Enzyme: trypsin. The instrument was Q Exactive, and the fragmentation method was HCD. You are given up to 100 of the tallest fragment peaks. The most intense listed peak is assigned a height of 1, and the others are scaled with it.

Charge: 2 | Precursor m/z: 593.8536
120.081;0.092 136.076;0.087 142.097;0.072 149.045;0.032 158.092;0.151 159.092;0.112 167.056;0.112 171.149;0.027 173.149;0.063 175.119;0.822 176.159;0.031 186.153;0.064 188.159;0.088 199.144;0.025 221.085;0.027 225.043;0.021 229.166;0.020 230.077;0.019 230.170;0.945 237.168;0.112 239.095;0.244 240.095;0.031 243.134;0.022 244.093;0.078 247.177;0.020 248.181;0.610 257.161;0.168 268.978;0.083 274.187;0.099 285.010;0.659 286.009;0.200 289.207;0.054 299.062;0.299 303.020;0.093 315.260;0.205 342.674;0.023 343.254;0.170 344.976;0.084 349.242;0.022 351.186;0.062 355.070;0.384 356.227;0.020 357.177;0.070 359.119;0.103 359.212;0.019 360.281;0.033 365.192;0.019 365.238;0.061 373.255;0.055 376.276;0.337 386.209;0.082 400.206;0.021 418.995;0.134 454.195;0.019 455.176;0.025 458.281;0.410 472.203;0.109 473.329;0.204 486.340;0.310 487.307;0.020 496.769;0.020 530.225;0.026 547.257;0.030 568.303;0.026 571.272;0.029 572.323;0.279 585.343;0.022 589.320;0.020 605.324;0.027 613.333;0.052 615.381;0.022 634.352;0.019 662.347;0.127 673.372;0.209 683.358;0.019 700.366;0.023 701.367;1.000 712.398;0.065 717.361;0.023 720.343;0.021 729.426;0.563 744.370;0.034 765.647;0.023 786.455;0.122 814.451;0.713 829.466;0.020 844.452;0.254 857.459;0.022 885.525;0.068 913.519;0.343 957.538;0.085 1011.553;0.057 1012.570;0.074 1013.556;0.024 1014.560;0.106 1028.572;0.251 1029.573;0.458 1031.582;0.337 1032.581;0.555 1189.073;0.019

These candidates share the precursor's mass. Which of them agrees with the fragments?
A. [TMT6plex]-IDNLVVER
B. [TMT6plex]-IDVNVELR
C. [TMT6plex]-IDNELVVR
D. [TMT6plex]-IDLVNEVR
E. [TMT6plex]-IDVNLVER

C - [TMT6plex]-IDNELVVR.

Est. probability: 99%
Annotation: 158.092 y1-NH3, 175.119 y1, 230.170 cleaved tag, 257.161 y2-NH3, 274.187 y2, 315.260 a1, 343.254 b1, 356.227 y3-NH3, 357.177 internal-NEL, 359.119 internal-DNE, 373.255 y3, 458.281 b2, 472.203 internal-DNEL, 486.340 y4, 572.323 b3, 585.343 precursor-NH3^2, 615.381 y5, 673.372 a4, 683.358 b4-H2O, 701.367 b4, 712.398 y6-NH3, 729.426 y6, 786.455 a5, 814.451 b5, 844.452 y7, 885.525 a6, 913.519 b6